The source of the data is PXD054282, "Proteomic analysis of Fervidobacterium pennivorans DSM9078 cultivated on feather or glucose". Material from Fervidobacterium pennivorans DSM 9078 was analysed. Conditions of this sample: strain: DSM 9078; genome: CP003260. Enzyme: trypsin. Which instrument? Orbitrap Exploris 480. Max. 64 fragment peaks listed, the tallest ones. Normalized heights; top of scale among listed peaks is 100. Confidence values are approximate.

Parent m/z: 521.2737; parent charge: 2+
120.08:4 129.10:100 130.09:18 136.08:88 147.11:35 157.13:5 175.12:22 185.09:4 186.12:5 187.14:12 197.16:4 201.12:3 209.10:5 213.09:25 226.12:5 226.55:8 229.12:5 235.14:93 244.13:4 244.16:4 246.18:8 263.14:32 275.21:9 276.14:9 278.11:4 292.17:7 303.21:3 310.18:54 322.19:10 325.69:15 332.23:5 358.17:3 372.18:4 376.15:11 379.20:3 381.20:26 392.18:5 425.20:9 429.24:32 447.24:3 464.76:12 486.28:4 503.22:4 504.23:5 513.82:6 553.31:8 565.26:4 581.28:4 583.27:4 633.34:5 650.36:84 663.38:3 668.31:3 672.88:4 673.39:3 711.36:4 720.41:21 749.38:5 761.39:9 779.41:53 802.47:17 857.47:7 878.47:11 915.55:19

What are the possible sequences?
YVEPSYKR 0.99

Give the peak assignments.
{"235.14": "a2", "136.08": "immonium Y", "650.36": "y5", "779.41": "y6", "263.14": "b2", "381.20": "y6-H2O^2+", "175.12": "y1", "325.69": "y5^2+", "878.47": "y7", "761.39": "y6-H2O", "553.31": "y4", "292.17": "int(YK)", "229.12": "int(VE)", "392.18": "b3", "185.09": "int(PS)", "303.21": "y2", "201.12": "int(VE-CO)"}

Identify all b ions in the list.
b2 and b3.

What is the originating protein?
Fervidolysin (fls, Q93LQ6), residues 119 to 126 (other genes whose proteins hold it: 5).